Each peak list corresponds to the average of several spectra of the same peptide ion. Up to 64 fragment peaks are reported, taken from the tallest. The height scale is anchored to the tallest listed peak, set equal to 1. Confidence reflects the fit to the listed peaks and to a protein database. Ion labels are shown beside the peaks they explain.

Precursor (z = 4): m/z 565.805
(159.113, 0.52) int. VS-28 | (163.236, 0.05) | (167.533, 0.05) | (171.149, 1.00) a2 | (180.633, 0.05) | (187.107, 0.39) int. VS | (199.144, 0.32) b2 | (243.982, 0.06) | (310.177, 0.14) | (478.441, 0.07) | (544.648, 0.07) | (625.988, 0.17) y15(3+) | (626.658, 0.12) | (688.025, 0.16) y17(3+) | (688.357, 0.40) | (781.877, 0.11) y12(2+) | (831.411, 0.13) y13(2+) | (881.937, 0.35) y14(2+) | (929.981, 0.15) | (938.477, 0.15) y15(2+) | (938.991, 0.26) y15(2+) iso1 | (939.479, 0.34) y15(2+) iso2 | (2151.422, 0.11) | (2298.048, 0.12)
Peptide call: VVSVLTVLHQDW[Oxidation]LNGKEYK[Oxidation]
Conf.: low
Alternative assignments: VVSVLTVLH[Oxidation]QDWLNGKEYK[Oxidation] [very low]
Positional isomers that this scan does not fully resolve.

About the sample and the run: Precursors were fragmented using HCD.